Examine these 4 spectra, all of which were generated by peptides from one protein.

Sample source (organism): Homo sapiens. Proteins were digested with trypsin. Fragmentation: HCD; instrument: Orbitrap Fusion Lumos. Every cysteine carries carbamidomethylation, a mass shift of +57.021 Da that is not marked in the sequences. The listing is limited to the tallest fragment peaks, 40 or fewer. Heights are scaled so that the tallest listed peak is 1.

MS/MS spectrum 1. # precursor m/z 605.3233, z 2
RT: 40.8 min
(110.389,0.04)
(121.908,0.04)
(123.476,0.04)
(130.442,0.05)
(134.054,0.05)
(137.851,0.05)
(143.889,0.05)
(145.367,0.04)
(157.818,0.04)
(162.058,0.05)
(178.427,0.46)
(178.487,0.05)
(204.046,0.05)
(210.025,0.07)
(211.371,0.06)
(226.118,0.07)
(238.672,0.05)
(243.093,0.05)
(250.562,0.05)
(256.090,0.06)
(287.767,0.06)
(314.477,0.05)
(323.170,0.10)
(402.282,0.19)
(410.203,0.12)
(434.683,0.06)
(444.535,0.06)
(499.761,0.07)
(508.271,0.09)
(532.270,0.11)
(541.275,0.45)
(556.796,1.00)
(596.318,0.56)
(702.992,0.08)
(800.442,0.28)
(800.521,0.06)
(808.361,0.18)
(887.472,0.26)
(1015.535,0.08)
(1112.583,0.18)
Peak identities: y3 (402.282), y6 (800.442), y7 (887.472), y8 (1015.535), y8^2 (508.271), y9 (1112.583), y9^2 (556.796), b3 (323.170), b4 (410.203), b7 (808.361), b9^2 (532.270), y8-NH3^2 (499.761), p-H2O^2 (596.318), int. PQ (226.118)
What it could be: {"PPQSPWDRVK": 0.99}

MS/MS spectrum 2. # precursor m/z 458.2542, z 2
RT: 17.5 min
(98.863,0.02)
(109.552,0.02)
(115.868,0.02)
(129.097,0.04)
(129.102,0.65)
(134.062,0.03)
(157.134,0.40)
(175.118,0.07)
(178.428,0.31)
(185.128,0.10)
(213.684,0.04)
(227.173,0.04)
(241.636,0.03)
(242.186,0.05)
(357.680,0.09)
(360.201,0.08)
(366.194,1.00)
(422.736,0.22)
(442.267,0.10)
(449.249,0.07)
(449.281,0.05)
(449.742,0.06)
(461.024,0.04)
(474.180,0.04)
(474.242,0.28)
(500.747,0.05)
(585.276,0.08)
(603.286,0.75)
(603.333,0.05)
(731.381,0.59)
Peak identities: y1 (175.118), y4 (360.201), y5 (474.242), y6 (603.286), y7 (731.381), y7^2 (366.194), y8^2 (422.736), b2 (185.128), b4 (442.267), y6-H2O (585.276), y7-NH3^2 (357.680), a2 (157.134), p-H2O^2 (449.249), p-NH3^2 (449.742), int. LK (242.186)
What it could be: {"ALKENGGAR": 0.99}

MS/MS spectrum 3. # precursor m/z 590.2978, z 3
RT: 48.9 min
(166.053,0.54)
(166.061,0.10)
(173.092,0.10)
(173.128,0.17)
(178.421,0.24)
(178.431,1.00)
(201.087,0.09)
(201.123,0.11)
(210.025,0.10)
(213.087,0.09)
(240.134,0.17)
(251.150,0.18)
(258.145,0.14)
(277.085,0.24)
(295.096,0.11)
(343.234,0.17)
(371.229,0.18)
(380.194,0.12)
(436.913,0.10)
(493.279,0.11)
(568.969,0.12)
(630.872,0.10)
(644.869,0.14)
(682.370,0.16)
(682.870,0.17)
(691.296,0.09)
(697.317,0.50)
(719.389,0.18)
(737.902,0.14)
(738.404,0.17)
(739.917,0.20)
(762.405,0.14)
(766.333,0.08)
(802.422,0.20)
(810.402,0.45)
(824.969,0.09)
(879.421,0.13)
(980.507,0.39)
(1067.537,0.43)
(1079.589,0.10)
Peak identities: y1 (166.053), y2 (295.096), y6 (691.296), b2 (251.150), b3 (380.194), b4 (493.279), b11^2 (644.869), b13^2 (737.902), b14^2 (802.422), y2-H2O (277.085), p-CH4SO^3 (568.969), int. EKL (371.229), b13^2 iso1 (738.404)
What it could be: {"LHELQEKLSPLGEEM[Oxidation]": 0.99}

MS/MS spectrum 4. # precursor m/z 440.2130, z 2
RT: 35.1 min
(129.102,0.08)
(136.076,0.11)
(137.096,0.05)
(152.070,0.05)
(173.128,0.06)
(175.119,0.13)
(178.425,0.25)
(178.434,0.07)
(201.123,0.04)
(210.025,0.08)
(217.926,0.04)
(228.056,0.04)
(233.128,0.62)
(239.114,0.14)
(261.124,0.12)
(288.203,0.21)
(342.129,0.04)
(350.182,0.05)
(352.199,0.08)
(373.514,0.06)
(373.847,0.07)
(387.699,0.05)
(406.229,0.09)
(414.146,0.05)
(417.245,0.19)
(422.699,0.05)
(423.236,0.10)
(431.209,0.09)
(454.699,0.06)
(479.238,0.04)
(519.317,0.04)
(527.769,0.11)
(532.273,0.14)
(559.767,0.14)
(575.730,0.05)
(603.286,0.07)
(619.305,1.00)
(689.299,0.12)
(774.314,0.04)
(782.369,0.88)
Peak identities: y1 (175.119), y2 (288.203), y3 (417.245), y4 (532.273), y5 (619.305), y6 (782.369), b2 (261.124), a2 (233.128), p-H2O^2 (431.209), immonium Y (136.076)
What it could be: {"PYSDELR": 0.99}

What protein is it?
Apolipoprotein A-I (APOA1, P02647).

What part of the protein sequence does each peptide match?
PPQSPWDRVK (27-36), LHELQEKLSPLGEEM (158-172), PYSDELR (189-195), ALKENGGAR (204-212).

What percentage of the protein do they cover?
Of the 267 residues in the protein, the peptides cover 41, or 15%.